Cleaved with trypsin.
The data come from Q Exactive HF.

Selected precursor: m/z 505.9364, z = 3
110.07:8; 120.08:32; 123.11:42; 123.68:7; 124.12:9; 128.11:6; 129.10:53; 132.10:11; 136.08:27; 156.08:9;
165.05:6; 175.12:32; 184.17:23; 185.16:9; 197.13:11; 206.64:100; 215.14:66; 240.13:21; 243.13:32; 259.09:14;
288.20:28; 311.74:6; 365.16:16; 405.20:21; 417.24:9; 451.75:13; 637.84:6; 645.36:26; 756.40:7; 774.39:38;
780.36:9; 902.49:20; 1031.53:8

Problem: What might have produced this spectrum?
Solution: IEELEKEVEELR
Reliability: very strong

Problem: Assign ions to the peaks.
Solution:
  175.12 y1
  215.14 a2
  243.13 b2
  288.20 y2
  417.24 y3
  451.75 y7++
  645.36 y5
  774.39 y6
  902.49 y7
  1031.53 y8

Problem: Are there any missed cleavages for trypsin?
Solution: After K6; 1 in total.